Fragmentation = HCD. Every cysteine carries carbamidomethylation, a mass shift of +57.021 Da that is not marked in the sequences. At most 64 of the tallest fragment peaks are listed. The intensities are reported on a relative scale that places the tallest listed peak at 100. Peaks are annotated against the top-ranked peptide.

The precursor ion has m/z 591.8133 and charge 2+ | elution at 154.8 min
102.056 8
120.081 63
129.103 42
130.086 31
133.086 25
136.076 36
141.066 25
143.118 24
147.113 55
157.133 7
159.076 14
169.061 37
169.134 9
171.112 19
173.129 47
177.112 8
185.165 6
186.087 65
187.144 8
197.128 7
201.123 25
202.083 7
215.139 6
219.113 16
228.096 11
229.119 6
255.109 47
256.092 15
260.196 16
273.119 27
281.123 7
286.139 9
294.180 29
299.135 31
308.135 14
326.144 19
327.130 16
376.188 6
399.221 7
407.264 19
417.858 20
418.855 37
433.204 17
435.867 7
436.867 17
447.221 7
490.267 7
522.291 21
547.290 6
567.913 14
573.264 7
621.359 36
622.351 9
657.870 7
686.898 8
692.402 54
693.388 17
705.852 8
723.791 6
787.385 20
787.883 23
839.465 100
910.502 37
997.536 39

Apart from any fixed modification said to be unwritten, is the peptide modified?
The answer is no.

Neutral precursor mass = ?
Neutral mass: 1181.612 Da; formula: (m/z − 1.00728) × 2.

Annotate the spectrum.
ion	m/z
y1	147.113
y2	294.180
y3	407.264
y4	522.291
y5	621.359
y6	692.402
y7	839.465
y8	910.502
y9	997.536
b2	186.087
b3	273.119
y1-H2O	129.103
y1-NH3	130.086
y9-H2O^2+	490.267
y10-H2O^2+	547.290
b2-NH3	169.061
b3-H2O	255.109
b3-NH3	256.092
b4-H2O	326.144
b4-NH3	327.130
int(SA-H2O)	141.066
int(AV-CO)	143.118
int(SA)	159.076
int(AV)	171.112
int(DL-CO)	201.123
int(NS)	202.083
int(AF)	219.113
int(DL)	229.119
int(AVD)	286.139
int(DLF)	376.188
int(AVDL)	399.221
imm. F	120.081

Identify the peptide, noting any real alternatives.
ANSAFAVDLFK (prob. 99%)

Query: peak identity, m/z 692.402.
The ion y6 accounts for m/z 692.402: the last 6 residues (AVDLFK), charge 1+.

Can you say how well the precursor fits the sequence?
Calculation gives m/z 591.8113, hence an error of +3.4 ppm.

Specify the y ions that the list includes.
y1, y2, y3, y4, y5, y6, y7, y8 and y9.

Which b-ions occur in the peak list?
b2 and b3.